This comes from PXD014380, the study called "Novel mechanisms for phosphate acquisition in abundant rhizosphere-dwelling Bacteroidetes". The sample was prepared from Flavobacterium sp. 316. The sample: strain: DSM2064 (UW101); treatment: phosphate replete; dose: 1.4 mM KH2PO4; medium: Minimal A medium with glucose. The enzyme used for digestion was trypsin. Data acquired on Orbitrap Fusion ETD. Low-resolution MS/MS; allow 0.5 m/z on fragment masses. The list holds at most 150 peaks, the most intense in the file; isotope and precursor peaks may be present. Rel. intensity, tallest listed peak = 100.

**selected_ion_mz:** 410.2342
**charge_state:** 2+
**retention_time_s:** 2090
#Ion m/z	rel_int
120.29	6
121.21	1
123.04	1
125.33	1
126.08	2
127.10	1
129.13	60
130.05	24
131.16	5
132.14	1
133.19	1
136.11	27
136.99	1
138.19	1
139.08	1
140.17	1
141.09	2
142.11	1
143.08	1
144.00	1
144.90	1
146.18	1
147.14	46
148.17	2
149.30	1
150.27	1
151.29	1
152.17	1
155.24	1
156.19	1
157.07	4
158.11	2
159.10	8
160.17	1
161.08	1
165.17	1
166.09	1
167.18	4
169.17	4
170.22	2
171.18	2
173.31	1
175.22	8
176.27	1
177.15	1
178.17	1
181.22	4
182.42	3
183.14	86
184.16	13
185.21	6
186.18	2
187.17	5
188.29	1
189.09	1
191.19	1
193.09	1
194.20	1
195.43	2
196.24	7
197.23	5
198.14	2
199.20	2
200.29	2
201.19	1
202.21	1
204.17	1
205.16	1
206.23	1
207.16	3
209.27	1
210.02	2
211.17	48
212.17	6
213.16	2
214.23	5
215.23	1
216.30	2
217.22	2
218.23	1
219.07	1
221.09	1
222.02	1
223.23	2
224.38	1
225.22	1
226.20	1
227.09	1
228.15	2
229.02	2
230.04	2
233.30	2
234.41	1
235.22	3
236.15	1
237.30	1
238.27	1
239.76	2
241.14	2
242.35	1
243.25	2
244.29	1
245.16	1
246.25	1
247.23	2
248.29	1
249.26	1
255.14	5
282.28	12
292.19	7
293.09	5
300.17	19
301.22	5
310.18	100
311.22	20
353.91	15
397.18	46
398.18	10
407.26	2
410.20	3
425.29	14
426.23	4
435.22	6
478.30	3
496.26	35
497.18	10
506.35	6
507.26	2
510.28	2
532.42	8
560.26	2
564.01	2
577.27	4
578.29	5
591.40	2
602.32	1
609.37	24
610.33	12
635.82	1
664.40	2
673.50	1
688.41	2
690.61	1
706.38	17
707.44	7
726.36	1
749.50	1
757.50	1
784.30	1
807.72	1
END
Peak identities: y1 147.14, y2 310.18, y3 425.29, y4 496.26, y5 609.37, y6 706.38, y6(2+) 353.91, b2 211.17, b5 510.28, y1-18 129.13, y2-18 292.19, y3-18 407.26, y4-18 478.30, y5-18 591.40, a2 183.14, imm Y 136.11, y3 iso1 426.23, y4 iso1 497.18, y5 iso1 610.33, y6 iso1 707.44
Best match: IPIADYK [firm, 99%]
Monoisotopic mass: 818.4538 Da | Explained intensity: 57% | Bond coverage: 6 of 6 | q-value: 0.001